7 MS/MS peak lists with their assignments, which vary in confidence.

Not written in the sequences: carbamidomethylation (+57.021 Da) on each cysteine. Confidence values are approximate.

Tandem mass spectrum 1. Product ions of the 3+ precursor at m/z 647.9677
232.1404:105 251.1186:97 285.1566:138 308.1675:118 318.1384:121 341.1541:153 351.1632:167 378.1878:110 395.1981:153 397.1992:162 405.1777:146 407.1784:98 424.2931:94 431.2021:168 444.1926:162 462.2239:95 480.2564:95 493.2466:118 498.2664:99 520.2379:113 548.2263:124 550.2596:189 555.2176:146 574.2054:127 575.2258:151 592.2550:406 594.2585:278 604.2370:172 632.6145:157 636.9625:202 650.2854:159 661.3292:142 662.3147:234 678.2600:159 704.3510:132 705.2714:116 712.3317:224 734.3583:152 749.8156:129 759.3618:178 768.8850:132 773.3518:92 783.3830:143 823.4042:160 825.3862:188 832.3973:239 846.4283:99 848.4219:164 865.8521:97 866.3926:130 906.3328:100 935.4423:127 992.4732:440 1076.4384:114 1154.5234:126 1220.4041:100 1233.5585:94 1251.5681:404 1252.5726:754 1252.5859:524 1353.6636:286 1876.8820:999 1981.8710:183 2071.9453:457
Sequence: FMQGQVPYGSWYDHVK 0.90
Precursor error: -3.4 ppm; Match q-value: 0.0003; From protein: Sulfotransferase 1E1 (Sult1e1, P49891); Neutral mass: 1940.881 Da
Interpreted peaks:
592.2550: b5
1251.5681: y10
832.3973: y14++
759.3618: y13-H2O++
575.2258: b5-NH3
661.3292: y5
1154.5234: y9
498.2664: y4
407.1784: b3
251.1186: a2
480.2564: y4-H2O
1233.5585: y10-H2O

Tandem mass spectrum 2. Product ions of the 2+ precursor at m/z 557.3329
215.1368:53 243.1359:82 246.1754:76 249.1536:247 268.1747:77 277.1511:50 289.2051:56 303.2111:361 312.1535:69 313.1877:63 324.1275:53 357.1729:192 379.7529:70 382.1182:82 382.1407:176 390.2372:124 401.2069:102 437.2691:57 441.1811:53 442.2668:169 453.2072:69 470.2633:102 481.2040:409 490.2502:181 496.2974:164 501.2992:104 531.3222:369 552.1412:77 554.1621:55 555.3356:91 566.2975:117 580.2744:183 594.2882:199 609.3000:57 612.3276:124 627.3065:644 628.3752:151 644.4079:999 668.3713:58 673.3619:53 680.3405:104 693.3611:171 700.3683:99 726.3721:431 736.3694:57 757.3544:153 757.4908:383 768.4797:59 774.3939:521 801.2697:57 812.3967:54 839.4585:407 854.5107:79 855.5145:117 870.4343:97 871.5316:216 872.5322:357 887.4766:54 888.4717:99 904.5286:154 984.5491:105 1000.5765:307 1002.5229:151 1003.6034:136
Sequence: LENLLLDKR 0.99
Precursor error: -3.7 ppm; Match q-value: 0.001; From protein: Testis-specific serine/threonine-protein kinase 4 (Tssk4, Q9D411); Neutral mass: 1112.651 Da
Interpreted peaks:
644.4079: y5
757.4908: y6
531.3222: y4
303.2111: y2
1000.5765: y8
871.5316: y7
357.1729: b3
442.2668: a4
470.2633: b4
401.2069: y3-NH3
243.1359: b2
854.5107: y7-NH3
215.1368: a2

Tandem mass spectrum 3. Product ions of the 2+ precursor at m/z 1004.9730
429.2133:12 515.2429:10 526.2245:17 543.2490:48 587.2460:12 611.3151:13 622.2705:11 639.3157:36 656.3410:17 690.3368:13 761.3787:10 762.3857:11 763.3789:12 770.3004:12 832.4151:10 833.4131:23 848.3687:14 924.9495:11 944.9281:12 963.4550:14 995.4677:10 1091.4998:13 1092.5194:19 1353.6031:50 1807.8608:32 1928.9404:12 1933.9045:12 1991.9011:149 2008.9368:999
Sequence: SNLNNIDFQMAAEEEKR 0.99
Precursor error: -0.3 ppm; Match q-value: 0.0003; From protein: Adenylosuccinate lyase (Adsl, P54822); Neutral mass: 2007.931 Da
Interpreted peaks:
2008.9368: p
1353.6031: y11
543.2490: b5
639.3157: b6-NH3
1807.8608: y15
656.3410: b6
526.2245: b5-NH3
963.4550: y8
690.3368: y5
1091.4998: y9
429.2133: b4
761.3787: y6
832.4151: y7

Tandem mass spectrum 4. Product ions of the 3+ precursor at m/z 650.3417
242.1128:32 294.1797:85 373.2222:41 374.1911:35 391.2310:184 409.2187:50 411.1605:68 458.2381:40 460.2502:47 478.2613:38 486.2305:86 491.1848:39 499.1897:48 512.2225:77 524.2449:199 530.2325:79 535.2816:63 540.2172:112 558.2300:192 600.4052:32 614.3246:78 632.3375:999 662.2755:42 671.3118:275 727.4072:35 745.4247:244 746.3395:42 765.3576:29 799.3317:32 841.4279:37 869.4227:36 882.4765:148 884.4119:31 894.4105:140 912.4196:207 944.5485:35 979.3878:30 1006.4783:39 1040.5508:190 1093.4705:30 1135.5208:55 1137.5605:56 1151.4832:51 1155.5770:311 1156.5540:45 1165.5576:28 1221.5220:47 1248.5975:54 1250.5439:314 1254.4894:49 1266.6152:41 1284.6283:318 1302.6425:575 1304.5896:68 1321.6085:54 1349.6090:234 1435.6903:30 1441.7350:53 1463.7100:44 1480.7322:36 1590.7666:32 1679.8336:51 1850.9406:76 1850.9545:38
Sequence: VGLTHTMEHEDVIQIVK 0.90
Precursor error: -2.8 ppm; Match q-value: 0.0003; From protein: Developmentally-regulated GTP-binding protein 2 (Drg2, Q9QXB9); Neutral mass: 1948.003 Da
Interpreted peaks:
1250.5439: b11
1349.6090: b12
1135.5208: b10
1441.7350: y12
1679.8336: y14
1006.4783: b9
841.4279: a8
869.4227: b8
1590.7666: b14
600.4052: y5

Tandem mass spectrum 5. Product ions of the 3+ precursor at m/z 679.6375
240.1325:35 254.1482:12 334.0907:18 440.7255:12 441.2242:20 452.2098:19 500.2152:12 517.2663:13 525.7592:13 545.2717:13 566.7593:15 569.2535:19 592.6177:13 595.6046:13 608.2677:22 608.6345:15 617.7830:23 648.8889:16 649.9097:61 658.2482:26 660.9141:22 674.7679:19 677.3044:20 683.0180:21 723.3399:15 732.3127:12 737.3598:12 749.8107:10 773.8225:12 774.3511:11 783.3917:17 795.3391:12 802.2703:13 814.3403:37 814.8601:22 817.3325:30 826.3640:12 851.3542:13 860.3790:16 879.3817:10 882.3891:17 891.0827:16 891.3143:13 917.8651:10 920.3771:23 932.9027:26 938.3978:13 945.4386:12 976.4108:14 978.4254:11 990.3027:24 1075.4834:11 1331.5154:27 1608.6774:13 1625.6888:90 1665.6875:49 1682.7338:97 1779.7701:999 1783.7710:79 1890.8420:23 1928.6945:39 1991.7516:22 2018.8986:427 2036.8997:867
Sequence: EKPGPEDNLHDQCSPWK 0.90
Precursor error: -7.4 ppm; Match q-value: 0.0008; From protein: Folate receptor alpha (Folr1, P35846); Neutral mass: 2035.891 Da
Interpreted peaks:
1779.7701: y15
2036.8997: p
1682.7338: y14
1625.6888: y13
1665.6875: y14-NH3
240.1325: b2-H2O
920.3771: y7
1890.8420: b16
608.2677: b11-NH3++
677.3044: y5
569.2535: internal PEDNL
1608.6774: y13-NH3
945.4386: y16-H2O++
795.3391: b14-H2O++

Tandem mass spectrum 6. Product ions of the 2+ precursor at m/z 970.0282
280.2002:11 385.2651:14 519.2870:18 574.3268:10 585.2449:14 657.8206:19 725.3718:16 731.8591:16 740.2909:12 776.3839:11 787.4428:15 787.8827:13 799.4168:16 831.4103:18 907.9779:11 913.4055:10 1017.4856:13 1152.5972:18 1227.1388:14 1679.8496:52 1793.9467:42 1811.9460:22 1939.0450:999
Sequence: KTLTEITDQEHQIAALK 0.60; or none of these 0.40
Neutral mass: 1938.042 Da
Interpreted peaks:
1939.0450: p
1679.8496: b15
1793.9467: y16-NH3
519.2870: y9++
1152.5972: y10
787.4428: b7

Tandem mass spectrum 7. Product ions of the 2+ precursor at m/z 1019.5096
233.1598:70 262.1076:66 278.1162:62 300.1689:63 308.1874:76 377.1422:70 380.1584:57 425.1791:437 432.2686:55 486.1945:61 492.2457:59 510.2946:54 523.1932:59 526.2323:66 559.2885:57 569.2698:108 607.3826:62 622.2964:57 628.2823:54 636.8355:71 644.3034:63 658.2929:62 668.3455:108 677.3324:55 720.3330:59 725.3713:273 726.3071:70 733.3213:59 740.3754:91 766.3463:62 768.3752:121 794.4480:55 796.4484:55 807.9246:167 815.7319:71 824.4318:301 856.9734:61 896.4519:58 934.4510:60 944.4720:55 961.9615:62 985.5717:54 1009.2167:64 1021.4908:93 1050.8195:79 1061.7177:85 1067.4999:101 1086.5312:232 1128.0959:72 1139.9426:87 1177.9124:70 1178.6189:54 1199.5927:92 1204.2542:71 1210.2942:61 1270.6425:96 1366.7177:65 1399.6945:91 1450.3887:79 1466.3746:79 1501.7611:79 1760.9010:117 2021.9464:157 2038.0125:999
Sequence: YNFLTEALDFVGVHQER 0.99
Precursor error: +4.4 ppm; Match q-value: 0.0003; From protein: Nucleoporin NUP188 (Nup188, Q6ZQH8); Neutral mass: 2037.005 Da
Interpreted peaks:
425.1791: b3
824.4318: y7
725.3713: y6
1086.5312: y9
1760.9010: y15
569.2698: y4
668.3455: y5
1067.4999: b9
1270.6425: y11
1399.6945: y12
278.1162: b2
934.4510: b8-H2O
622.2964: b5-NH3

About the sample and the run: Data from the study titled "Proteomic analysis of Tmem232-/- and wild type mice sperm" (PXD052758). Biological source: Mus musculus. Digest: trypsin. Spectra from timsTOF Pro. Where isotope peaks gave a fragment's charge, it was converted to its singly charged m/z.